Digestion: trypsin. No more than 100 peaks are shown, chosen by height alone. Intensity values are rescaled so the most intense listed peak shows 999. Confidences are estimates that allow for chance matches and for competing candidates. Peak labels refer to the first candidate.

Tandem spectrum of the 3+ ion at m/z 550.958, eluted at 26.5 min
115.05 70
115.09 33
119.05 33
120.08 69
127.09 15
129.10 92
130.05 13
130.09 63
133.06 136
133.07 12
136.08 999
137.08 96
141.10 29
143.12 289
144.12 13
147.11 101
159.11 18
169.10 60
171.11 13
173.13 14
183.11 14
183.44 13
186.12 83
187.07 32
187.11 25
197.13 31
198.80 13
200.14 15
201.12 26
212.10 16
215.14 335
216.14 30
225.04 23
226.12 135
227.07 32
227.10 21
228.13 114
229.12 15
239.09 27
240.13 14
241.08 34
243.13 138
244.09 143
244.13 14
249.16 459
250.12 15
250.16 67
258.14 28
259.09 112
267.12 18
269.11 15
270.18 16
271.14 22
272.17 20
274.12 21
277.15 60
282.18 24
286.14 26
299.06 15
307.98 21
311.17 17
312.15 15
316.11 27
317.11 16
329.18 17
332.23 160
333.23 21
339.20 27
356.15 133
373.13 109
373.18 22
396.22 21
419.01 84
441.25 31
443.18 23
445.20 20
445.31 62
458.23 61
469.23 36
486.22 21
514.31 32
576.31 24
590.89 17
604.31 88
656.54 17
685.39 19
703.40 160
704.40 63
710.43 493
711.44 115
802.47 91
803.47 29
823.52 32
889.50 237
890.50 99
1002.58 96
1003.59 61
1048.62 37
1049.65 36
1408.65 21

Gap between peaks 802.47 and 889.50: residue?
The distance between the peaks is 87.03, which fits the residue mass of serine (S), 87.03.

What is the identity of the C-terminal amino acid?
Lysine (K).

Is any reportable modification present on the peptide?
Yes: carbamidomethylation on K13.

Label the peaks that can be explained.
- y_1+, 147.11
- y_2+, 332.23
- y_3+, 445.31
- y_5+, 703.40
- y_6+, 802.47
- y_7+, 889.50
- y_8+, 1002.58
- b_2+, 277.15
- y_1-H2O+, 129.10
- y_1-NH3+, 130.09
- y_5-H2O+, 685.39
- a_2+, 249.16
- internal-LGG, 228.13
- internal-GGE, 244.09
- internal-GEE, 316.11
- internal-GGEE, 373.13
- Y immonium, 136.08
- Y immonium 13C, 137.08
- a_2+ 13C, 250.16
- y_2+ 13C, 333.23
- y_5+ 13C, 704.40
- y_6+ 13C, 803.47
- y_7+ 13C, 890.50

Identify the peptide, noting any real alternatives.
YLGGEELSVEEIK(+57.02)K (highly likely, 90%)

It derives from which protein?
Elongation factor G (fusA, A0A377IPM7, Helicobacter pylori), residues 230 to 243.